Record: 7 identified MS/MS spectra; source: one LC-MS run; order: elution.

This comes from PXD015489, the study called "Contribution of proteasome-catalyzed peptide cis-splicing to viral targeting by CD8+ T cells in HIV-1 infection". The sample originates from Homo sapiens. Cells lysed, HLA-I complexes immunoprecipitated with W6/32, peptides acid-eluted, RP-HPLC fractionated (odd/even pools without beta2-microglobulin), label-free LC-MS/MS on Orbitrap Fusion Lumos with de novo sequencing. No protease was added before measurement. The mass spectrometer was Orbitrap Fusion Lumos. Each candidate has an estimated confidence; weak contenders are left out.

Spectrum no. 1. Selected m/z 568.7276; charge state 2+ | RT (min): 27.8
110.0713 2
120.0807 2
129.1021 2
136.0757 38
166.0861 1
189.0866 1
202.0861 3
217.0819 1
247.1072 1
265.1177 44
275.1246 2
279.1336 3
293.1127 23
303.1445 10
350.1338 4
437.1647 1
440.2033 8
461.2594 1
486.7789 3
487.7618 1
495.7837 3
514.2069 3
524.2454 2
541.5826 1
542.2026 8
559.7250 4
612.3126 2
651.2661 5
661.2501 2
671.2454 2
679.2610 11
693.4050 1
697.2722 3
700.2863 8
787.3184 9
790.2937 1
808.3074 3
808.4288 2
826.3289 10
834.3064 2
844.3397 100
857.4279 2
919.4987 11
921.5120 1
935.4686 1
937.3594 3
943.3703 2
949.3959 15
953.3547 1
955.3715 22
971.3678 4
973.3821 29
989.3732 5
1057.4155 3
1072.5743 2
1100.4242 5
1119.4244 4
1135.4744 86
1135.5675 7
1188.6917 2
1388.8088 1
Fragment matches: {"y1 +F": 166.0861, "y2 +H": 303.1445, "y3 +H": 440.2033, "y5 +ME": 700.2863, "y6 +S": 787.3184, "y7 +G": 844.3397, "y8 +E": 973.3821, "b2 +YE": 293.1127, "b3 +G": 350.1338, "b4 +S": 437.1647, "b7 +MEH": 834.3064, "b8 +H": 971.3678, "y7-H2O": 826.3289, "y8-H2O": 955.3715, "b8-H2O": 953.3547, "a2": 265.1177, "a8": 943.3703, "p-H2O²⁺": 559.7250, "int HH": 275.1246, "immonium H": 110.0713, "immonium F": 120.0807, "immonium Y": 136.0757}
Shortlist:
* YEGSMEHHF (confident, 99%)
Modifications: none | Residues the ladder does not order: M5-E6

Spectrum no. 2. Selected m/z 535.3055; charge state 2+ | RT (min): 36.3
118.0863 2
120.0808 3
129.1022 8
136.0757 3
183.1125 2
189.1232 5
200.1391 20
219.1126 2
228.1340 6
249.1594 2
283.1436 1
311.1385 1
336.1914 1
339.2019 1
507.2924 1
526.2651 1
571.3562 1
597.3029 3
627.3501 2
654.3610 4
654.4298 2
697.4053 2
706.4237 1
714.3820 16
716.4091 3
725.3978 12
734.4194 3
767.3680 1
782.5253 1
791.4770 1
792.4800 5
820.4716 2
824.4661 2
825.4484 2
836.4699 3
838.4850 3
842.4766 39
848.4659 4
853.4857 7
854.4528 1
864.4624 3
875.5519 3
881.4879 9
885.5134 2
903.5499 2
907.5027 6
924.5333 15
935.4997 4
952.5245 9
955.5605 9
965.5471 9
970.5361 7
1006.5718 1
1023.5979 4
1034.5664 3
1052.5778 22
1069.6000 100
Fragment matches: {"y1 +V": 118.0863, "y2 +A": 189.1232, "y3 +F": 336.1914, "y5 +KY": 627.3501, "y6 +S": 714.3820, "y7 +K": 842.4766, "y8 +L": 955.5605, "b2 +NL": 228.1340, "b5 +KSK": 571.3562, "b6 +Y": 734.4194, "b7 +F": 881.4879, "b8 +A": 952.5245, "y7-H2O": 824.4661, "y7-NH3": 825.4484, "b3-NH3": 339.2019, "b6-H2O": 716.4091, "b7-NH3": 864.4624, "b8-NH3": 935.4997, "a2": 200.1391, "a6": 706.4237, "a8": 924.5333, "p": 1069.6000, "int KSKY": 507.2924, "int SKYF": 526.2651, "immonium F": 120.0808, "immonium Y": 136.0757}
Shortlist:
* NLKSKYFAV (confident, 99%)
Modifications: none | Residues the ladder does not order: none

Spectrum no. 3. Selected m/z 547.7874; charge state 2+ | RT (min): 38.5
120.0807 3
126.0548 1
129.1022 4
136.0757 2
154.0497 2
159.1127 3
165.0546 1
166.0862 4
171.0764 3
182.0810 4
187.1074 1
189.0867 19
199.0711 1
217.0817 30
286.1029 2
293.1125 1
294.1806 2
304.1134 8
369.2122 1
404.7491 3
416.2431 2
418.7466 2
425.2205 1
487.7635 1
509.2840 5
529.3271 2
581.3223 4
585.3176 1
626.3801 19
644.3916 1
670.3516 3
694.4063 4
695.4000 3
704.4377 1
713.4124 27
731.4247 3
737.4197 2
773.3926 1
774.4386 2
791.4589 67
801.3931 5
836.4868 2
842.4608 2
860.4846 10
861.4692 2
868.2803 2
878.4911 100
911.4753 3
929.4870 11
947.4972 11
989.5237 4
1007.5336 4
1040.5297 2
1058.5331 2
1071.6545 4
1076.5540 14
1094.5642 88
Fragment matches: {"y1 +F": 166.0862, "y2 +K": 294.1806, "y3 +M": 425.2205, "y4 +R": 581.3223, "y5 +I": 694.4063, "y6 +P": 791.4589, "y7 +S": 878.4911, "y8 +E": 1007.5336, "b2 +SE": 217.0817, "b3 +S": 304.1134, "b6 +PIR": 670.3516, "b7 +M": 801.3931, "b8 +K": 929.4870, "y6-NH3": 774.4386, "y7-H2O": 860.4846, "y7-NH3": 861.4692, "y8-H2O": 989.5237, "b2-H2O": 199.0711, "b3-H2O": 286.1029, "b8-H2O": 911.4753, "a2": 189.0867, "a7": 773.3926, "p": 1094.5642, "int RMK": 416.2431, "int IRMK": 529.3271, "int PIRMK": 626.3801, "immonium F": 120.0807}
Shortlist:
* SESPIRMKF (confident, 99%)
Modifications: none | Residues the ladder does not order: none

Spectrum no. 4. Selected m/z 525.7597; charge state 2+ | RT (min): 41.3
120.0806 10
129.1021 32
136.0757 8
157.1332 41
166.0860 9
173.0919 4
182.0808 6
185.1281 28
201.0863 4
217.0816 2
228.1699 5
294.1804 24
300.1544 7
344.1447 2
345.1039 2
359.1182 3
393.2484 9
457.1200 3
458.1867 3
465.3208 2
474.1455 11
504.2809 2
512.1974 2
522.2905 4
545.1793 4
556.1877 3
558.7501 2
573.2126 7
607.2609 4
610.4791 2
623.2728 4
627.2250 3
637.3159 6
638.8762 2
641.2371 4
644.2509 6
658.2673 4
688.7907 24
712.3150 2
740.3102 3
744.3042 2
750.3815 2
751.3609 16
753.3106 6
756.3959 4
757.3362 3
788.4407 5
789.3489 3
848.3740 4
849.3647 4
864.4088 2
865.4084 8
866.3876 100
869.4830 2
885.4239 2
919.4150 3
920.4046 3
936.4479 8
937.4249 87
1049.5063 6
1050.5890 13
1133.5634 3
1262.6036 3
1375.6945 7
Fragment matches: {"y1 +F": 166.0860, "y2 +K": 294.1804, "y3 +V": 393.2484, "y4 +E": 522.2905, "y5 +D": 637.3159, "y6 +N": 751.3609, "y7 +D": 866.3876, "y8 +A": 937.4249, "b2 +LA": 185.1281, "b3 +D": 300.1544, "b6 +NDE": 658.2673, "b7 +V": 757.3362, "b8 +K": 885.4239, "y4-H2O": 504.2809, "y7-H2O": 848.3740, "y7-NH3": 849.3647, "y8-H2O": 919.4150, "y8-NH3": 920.4046, "b5-NH3": 512.1974, "b6-NH3": 641.2371, "b7-NH3": 740.3102, "a2": 157.1332, "int VK": 228.1699, "int DEV": 344.1447, "int DND": 345.1039, "int NDE": 359.1182, "int NDEV": 458.1867, "int DNDE": 474.1455, "immonium F": 120.0806}
Shortlist:
* LADNDEVKF (confident, 99%)
Modifications: none | Residues the ladder does not order: none

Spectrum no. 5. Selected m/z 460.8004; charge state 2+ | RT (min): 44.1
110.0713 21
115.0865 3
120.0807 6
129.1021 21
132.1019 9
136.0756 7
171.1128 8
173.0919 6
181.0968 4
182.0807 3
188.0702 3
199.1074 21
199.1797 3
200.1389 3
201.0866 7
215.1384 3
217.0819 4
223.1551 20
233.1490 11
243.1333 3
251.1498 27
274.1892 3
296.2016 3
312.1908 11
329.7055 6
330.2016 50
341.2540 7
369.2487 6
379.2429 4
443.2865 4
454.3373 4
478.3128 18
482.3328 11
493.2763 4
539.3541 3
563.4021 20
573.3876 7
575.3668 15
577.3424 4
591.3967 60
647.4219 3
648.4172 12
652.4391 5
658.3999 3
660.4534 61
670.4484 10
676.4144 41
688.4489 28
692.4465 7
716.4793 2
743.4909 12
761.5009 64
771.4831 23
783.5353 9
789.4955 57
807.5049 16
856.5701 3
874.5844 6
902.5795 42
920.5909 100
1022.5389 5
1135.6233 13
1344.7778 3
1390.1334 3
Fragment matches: {"y1 +L": 132.1019, "y2 +T": 233.1490, "y3 +P": 330.2016, "y4 +I": 443.2865, "y6 +KV": 670.4484, "y7 +I": 783.5353, "b2 +HI": 251.1498, "b3 +K": 379.2429, "b4 +V": 478.3128, "b5 +I": 591.3967, "b5²⁺": 296.2016, "b6 +P": 688.4489, "b7 +T": 789.4955, "y2-H2O": 215.1384, "y3-H2O": 312.1908, "y6-H2O": 652.4391, "b5-H2O": 573.3876, "b7-H2O": 771.4831, "a2": 223.1551, "a5": 563.4021, "a6": 660.4534, "a7": 761.5009, "p": 920.5909, "int IKV": 341.2540, "int IKVI": 454.3373, "immonium H": 110.0713}
Shortlist:
* HIKVIPTL (confident, 99%)
Modifications: none | Residues the ladder does not order: none

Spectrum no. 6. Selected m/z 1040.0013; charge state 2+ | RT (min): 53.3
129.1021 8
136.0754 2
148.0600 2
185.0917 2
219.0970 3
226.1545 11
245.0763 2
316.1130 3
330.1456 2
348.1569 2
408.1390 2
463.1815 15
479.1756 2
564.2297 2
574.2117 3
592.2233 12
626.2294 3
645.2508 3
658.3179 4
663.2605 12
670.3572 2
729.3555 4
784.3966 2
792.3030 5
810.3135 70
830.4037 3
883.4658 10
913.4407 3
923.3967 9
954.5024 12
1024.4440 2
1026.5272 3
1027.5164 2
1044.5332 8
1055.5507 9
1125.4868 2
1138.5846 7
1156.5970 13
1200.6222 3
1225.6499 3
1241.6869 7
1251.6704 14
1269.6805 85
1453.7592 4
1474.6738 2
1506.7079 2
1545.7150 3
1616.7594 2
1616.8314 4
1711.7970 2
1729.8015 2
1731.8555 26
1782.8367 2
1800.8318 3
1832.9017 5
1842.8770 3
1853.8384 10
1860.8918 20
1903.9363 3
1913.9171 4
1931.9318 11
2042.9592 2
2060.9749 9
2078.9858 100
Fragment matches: {"y1 +E": 148.0600, "y2 +A": 219.0970, "y5 +YDE": 626.2294, "y7 +PS": 810.3135, "y8 +L": 923.3967, "y9 +T": 1024.4440, "y10 +T": 1125.4868, "y17": 1853.8384, "b2 +PK": 226.1545, "b6": 670.3572, "b7 +N": 784.3966, "b8 +V": 883.4658, "b9 +A": 954.5024, "b10 +T": 1055.5507, "b11 +T": 1156.5970, "b12 +L": 1269.6805, "b14 +PS": 1453.7592, "b15 +Y": 1616.8314, "b16 +D": 1731.8555, "b17 +E": 1860.8918, "b18 +A": 1931.9318, "y7-H2O": 792.3030, "b11-H2O": 1138.5846, "b12-H2O": 1251.6704, "b17-H2O": 1842.8770, "b18-H2O": 1913.9171, "a12": 1241.6869, "a17": 1832.9017, "a18": 1903.9363, "p": 2078.9858, "int PS": 185.0917, "int DE": 245.0763, "int DEA": 316.1130, "int PSY-H2O": 330.1456, "int PSY": 348.1569, "int YDE": 408.1390, "int PSYD": 463.1815, "int YDEA": 479.1756, "int PSYDE": 592.2233, "int PPSYNV": 658.3179, "int PSYDEA": 663.2605, "immonium Y": 136.0754}
Shortlist:
* PKPPSYNVATTLPSYDEAE (confident, 99%)
Modifications: none | Residues the ladder does not order: P1-K2, P3-Y6, P13-S14

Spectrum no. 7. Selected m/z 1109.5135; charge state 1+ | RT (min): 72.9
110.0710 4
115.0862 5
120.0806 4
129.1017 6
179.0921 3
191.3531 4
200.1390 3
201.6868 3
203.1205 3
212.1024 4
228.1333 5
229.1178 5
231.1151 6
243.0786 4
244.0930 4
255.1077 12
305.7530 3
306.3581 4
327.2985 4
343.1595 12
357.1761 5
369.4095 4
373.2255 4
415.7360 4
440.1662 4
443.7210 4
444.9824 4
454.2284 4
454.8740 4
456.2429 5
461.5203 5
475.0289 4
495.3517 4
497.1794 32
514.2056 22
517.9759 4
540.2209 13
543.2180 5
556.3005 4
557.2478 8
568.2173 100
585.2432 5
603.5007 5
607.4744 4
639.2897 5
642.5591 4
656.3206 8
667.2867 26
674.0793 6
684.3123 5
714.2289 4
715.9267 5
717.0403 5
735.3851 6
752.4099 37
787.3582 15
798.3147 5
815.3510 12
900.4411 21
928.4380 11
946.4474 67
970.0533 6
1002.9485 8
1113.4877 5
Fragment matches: {"y6": 752.4099, "b2 +[-17.0265]-QM": 243.0786, "b4 +DR": 514.2056, "b5 +A": 585.2432, "b6 +V": 684.3123, "b7 +M": 815.3510, "b8 +L": 928.4380, "y6-NH3": 735.3851, "b4-NH3": 497.1794, "b5-NH3": 568.2173, "b6-NH3": 667.2867, "a5": 557.2478, "a6": 656.3206, "a7": 787.3582, "a8": 900.4411, "int VM-CO": 203.1205, "int VM": 231.1151}
Shortlist:
* [-17.0265]-QMDRAVMLY (confident, 99%)
Modifications: cyclisation to pyroglutamate on the N-terminus | Residues the ladder does not order: Q1-M2